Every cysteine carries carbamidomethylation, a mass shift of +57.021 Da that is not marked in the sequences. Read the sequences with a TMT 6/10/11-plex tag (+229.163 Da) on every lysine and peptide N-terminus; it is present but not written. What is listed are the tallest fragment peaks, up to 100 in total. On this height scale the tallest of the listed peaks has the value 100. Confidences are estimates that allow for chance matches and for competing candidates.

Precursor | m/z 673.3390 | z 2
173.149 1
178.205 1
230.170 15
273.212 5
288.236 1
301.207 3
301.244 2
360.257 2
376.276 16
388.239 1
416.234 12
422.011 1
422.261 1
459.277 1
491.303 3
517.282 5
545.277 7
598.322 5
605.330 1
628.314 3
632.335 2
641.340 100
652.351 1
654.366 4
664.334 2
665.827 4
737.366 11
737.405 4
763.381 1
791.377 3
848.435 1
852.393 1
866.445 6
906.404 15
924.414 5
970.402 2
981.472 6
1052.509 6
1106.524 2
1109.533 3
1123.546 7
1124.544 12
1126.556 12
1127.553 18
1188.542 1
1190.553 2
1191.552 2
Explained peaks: 376.28 y1 | 491.30 y2 | 654.37 y3 | 301.21 b1 | 416.23 b2 | 545.28 b3 | 970.40 b6 | 737.41 y4-CH4SO | 866.45 y5-CH4SO | 981.47 y6-CH4SO | 628.31 b4-CH4SO | 791.38 b5-CH4SO | 906.40 b6-CH4SO | 273.21 a1 | 388.24 a2 | 517.28 a3 | 641.34 prec-CH4SO++ | 664.33 prec-H2O++ | 230.17 intact tag
ID: ADEM(+15.99)YDK (prob. 0.99)
Elemental formula: C52[13C]8H94N10[15N]2O20S
Monoisotopic mass: 1344.6637 Da
Intensity explained: 66%
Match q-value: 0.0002
Order not fixed by the main ion series: none

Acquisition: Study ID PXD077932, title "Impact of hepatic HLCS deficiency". The sample material stems from Mus musculus. Recorded for this sample: run type: fraction series; material: liver; genotype: Hlcs floxed; time: 24 h fasted; tmt mix: eGFP-injected control and iCre-injected Hlcs liver knockout; fraction: 10. Digestion enzyme: trypsin. Spectra were acquired by HCD fragmentation; the instrument was Orbitrap Fusion Lumos.